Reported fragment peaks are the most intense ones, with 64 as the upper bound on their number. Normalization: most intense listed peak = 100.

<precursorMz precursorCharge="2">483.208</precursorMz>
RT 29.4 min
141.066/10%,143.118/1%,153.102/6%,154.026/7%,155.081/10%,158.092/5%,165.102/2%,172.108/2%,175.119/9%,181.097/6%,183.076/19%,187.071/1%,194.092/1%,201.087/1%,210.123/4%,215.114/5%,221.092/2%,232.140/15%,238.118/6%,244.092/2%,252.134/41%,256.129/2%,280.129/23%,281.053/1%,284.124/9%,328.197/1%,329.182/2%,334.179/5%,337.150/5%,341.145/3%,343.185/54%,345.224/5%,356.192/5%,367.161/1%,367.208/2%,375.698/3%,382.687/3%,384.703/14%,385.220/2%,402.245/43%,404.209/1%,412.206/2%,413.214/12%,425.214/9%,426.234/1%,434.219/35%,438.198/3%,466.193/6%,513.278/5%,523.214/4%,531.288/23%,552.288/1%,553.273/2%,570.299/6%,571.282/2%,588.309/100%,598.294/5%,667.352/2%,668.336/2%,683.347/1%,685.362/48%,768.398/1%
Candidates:
  [Acetyl]-GT[Phospho]PGEGLGR: 0.99
Mods: acetylation on the N-terminus and phosphorylation on T2
Cleavages seen: 7 of 8
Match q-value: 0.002
Source protein: Putative hydrolase DDAH2 (DDAH2, O95865)
Protein positions: 2-10
Neutral mass: 964.401 Da
Peak labels: 588.309 = y6, 343.185 = y7^2, 685.362 = y7, 402.245 = y4, 434.219 = prec-H3PO4^2, 280.129 = b3-H3PO4, 531.288 = y5, 183.076 = b2-H3PO4, 232.140 = y2, 384.703 = y8-H3PO4^2, 155.081 = int. PG, 175.119 = y1, 284.124 = int. PGE, 570.299 = y6-H2O, 466.193 = b5-H3PO4, 337.150 = b4-H3PO4, 345.224 = y3, 334.179 = y7-H2O^2, 158.092 = y1-NH3, 513.278 = y5-H2O, 215.114 = y2-NH3, 523.214 = b6-H3PO4, 341.145 = int. PGEG, 571.282 = y6-NH3, 667.352 = y7-H2O, 385.220 = y4-NH3, 244.092 = int. GEG, 668.336 = y7-NH3, 281.053 = b2, 768.398 = y8-H3PO4, 328.197 = y3-NH3, 187.071 = int. GE

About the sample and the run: The material is from Homo sapiens. Sample details: run type: fraction series; extract: Fe-NTA phosphopeptide enrichment; fraction: 13. Proteins were proteolysed with trypsin. These are HCD spectra acquired on Orbitrap Ascend.